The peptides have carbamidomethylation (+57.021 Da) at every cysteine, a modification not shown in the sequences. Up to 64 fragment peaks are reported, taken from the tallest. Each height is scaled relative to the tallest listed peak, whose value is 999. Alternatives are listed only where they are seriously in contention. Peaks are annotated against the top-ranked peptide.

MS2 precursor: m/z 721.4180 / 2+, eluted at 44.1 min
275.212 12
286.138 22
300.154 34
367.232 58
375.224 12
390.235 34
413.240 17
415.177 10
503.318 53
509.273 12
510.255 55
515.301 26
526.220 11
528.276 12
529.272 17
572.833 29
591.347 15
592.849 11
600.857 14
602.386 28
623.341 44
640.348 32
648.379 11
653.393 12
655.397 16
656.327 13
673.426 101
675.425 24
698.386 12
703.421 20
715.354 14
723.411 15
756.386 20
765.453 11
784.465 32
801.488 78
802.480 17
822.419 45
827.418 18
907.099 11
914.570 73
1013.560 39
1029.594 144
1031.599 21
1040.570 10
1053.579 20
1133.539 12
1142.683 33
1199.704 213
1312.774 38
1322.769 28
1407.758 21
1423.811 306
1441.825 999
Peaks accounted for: 275.212 is y2 +KK | 390.235 is y3 +D | 503.318 is y4 +L | 602.386 is y5 +V | 673.426 is y6 +A | 801.488 is y7 +Q | 914.570 is y8 +L | 1029.594 is y9 +D | 515.301 is y9(2+) | 1142.683 is y10 +I | 1199.704 is y11 +G | 1312.774 is y12 +L | 300.154 is b3 +ELG | 413.240 is b4 +I | 528.276 is b5 +D | 784.465 is y7-17 | 591.347 is y11-18(2+) | 648.379 is y12-17(2+) | 510.255 is b5-18 | 623.341 is b6-18 | 1441.825 is parent | 286.138 is int(GID)
Interpretation: ELGIDLQAVLDKK
Reliability: 99%
Modifications: none; Chemical formula: C64H112N16O21; Calculated mass: 1440.8188 Da; Mass error: +1.8 ppm; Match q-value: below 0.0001; Protein: Proton-dependent oligopeptide transporter, POT family (SAMN05444388_101521, A0A1M6QRT1); Organism: Flavobacterium johnsoniae; Neutral mass: 1440.821 Da; Residues the ladder does not order: none

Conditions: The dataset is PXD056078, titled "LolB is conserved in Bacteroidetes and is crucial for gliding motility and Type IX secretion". Biological source: Flavobacterium johnsoniae. The protein sample was treated with trypsin for digestion. Source instrument: timsTOF Pro.